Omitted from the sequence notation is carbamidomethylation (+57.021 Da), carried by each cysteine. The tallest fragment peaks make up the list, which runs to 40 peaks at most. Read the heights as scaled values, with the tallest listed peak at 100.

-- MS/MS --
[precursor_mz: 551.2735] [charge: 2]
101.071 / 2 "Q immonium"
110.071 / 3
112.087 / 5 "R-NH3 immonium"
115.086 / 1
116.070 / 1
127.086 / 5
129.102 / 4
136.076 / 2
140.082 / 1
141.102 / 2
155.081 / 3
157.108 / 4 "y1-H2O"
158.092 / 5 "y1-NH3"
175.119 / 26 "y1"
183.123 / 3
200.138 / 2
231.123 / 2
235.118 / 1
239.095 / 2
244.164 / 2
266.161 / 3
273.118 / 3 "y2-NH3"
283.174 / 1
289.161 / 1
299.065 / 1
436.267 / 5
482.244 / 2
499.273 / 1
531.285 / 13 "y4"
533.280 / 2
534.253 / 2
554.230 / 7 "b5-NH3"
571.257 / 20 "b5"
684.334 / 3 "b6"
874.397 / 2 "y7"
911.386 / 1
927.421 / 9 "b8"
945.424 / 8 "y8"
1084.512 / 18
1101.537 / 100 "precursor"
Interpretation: RANNDIQDR (confidence 0.99)
Modifications: none; Calculated monoisotopic mass: 1100.5323 Da; Precursor error: +0.1 ppm; Source protein: sterol 14alpha-demethylase (DASC09_039940, A0AAV5QPJ8); Location: 270-278; Precursor neutral mass: 1100.532 Da; Order taken from the database: N3-D5, Q7-D8

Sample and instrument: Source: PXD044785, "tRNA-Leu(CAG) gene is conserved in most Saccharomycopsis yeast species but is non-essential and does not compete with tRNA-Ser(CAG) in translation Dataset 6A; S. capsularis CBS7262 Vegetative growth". The sample derives from Saccharomycopsis capsularis. The sample: strain: CBS7262; material: cells; time: vegetative growth, 3 days; medium: YPD agar. Digested with trypsin. Which instrument? Q Exactive. Processing: isotope clusters collapsed and converted to charge 1; other peaks left as measured.